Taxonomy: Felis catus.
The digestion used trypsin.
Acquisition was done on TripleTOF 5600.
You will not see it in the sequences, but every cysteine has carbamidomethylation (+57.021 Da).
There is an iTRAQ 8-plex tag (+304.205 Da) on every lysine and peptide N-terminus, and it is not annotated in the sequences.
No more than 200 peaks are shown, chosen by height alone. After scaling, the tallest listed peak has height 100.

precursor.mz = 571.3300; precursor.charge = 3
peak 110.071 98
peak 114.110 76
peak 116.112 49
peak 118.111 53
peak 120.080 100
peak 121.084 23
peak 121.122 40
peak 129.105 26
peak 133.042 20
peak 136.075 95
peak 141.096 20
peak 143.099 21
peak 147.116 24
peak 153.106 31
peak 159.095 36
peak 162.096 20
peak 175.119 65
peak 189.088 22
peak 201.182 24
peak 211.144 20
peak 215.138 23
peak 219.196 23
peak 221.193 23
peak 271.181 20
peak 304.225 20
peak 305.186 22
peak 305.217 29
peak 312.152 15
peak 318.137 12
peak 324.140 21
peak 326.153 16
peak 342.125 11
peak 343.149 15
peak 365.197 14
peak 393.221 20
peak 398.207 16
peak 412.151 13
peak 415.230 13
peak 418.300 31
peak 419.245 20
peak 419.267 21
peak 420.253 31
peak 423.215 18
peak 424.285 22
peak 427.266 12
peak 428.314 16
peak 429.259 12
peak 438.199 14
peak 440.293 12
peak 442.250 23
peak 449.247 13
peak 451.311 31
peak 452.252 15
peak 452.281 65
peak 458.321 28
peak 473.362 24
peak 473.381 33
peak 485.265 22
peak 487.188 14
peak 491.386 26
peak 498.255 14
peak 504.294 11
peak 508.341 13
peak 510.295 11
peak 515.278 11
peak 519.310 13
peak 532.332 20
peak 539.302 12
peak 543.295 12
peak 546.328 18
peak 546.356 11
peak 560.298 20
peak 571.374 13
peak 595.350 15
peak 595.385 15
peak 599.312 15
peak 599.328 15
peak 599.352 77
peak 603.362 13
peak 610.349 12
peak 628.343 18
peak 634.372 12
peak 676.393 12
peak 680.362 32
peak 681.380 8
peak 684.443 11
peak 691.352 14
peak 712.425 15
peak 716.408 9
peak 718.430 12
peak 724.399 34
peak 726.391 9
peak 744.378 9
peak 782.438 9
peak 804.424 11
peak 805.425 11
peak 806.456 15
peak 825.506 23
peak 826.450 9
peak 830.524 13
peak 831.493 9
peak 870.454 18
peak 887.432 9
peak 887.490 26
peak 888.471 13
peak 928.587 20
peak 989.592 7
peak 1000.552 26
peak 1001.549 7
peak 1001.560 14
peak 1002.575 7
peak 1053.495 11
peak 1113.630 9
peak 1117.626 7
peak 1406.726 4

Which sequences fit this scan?
FFILYEHGLLR
Match probability: 98%

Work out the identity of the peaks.
110.07 [Imm-H], 136.08 [Imm-Y], 599.35 [b2], 114.11 [tag reporter], 452.28 [b1], 175.12 [y1], 118.11 [tag reporter], 116.11 [tag reporter], 121.12 [tag reporter], 724.40 [y6], 1000.55 [y8], 887.49 [y7], 825.51 [b4], 424.29 [a1], 271.18 [y2-NH3], 870.45 [y7-NH3], 712.43 [b3], 1001.56 [y8 isotope], 440.29 [y4-H2O], 684.44 [a3], 1113.63 [y9], 1001.55 [y8 isotope], 1117.63 [b6]